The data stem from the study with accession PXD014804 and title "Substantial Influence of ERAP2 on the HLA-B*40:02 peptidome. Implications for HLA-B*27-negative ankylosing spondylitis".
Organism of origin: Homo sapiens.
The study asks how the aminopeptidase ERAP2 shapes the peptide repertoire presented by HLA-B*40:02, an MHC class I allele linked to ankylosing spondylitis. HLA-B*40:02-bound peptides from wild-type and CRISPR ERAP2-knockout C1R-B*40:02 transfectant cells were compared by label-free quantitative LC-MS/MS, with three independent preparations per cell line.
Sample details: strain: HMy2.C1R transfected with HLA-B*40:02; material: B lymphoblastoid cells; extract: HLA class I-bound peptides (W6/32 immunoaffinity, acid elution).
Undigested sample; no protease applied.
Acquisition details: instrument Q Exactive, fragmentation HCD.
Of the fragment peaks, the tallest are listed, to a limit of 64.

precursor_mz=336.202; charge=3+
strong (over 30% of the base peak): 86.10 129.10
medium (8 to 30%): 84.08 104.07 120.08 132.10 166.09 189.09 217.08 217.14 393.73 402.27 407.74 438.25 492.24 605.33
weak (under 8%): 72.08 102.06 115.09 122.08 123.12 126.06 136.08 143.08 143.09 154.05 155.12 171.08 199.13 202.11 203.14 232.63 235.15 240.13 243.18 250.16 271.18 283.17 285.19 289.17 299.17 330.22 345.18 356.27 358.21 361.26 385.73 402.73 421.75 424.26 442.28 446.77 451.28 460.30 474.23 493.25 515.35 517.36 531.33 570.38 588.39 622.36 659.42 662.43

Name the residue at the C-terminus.
L/I (leucine or isoleucine).

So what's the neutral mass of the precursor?
The value is 1005.584 Da, the product of (m/z − 1.00728) and 3.

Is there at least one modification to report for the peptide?
Modifications to report: none.

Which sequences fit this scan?
SEKFIKAAI
Posterior probability: 99%

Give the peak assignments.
{"84.08": "Imm-K-17", "86.10": "Imm-L/I", "102.06": "Imm-E", "115.09": "int(AA-28)", "120.08": "Imm-F", "132.10": "y1", "143.08": "int(AA)", "189.09": "a2", "203.14": "y2", "217.08": "b2", "271.18": "int(KAA)", "345.18": "b3", "358.21": "b6-18(2+)", "393.73": "b7-18(2+)", "402.27": "y4", "402.73": "b7(2+)", "438.25": "b8(2+)", "451.28": "y8-18(2+)", "474.23": "b4-18", "492.24": "b4", "515.35": "y5", "605.33": "b5", "662.43": "y6"}